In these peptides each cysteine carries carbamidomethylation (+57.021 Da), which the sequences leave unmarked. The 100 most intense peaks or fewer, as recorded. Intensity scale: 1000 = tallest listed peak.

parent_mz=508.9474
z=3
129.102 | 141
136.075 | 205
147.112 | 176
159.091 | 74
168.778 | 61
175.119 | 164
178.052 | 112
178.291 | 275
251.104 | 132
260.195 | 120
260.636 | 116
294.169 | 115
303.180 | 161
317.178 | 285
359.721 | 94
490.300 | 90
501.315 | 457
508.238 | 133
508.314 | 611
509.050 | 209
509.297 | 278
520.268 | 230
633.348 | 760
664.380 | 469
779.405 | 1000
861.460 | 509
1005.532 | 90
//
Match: HRPELIDYGK(fo)LR, probability 0.90
Chemical formula: C68H109N21O19
Calculated mass: 1523.8209 Da
Error: -0.3 ppm
Organism: Homo sapiens
What each peak is: imm. Y at 136.075, y1 at 175.119, b4++ at 260.636, b2 at 294.169, b5++ at 317.178, y4 at 501.315, b4 at 520.268, b5 at 633.348, y5 at 664.380, y6 at 779.405, b7 at 861.460

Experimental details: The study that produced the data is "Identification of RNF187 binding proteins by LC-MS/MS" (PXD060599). Derived from Homo sapiens. Sample conditions: strain: human spermatogonial stem cell line; material: cell lysate immunoprecipitate; treatment: Flag-RNF187 bait (anti-Flag IP); genotype: overexpression of Flag-RNF187; medium: DMEM/F-12 with 10% FBS; extract: anti-Flag immunoprecipitation, in-gel tryptic digest. Protease used: trypsin. MS instrument: Orbitrap Fusion Lumos. Charge deconvolution was applied to those fragments whose charge was readable.